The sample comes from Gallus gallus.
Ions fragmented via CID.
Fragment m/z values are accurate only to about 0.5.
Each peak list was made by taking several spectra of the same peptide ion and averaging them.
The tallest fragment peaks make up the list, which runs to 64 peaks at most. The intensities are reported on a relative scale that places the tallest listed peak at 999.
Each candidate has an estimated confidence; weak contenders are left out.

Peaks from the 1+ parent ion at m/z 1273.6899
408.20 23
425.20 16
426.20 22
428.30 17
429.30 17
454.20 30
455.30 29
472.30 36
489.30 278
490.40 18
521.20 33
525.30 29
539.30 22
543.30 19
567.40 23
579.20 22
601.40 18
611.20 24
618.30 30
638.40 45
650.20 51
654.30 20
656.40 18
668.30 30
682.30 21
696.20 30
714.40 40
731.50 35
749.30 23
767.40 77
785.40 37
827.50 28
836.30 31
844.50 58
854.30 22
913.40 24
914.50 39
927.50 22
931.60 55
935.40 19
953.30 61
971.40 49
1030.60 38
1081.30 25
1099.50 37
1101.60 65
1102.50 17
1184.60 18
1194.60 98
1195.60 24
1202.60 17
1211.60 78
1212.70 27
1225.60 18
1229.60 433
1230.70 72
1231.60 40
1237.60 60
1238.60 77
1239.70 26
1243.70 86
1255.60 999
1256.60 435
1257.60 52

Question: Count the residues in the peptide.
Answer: 11 amino acid residues.

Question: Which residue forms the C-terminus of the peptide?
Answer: Arginine, symbol R.

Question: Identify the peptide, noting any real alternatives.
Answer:
1. ATAVSLLEWQR | 99%

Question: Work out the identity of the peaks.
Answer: {"489.30": "y(3)", "490.40": "y(3) isotope", "525.30": "b(6)-H2O", "638.40": "b(7)-H2O", "767.40": "b(8)-H2O", "1255.60": "precursor-H2O"}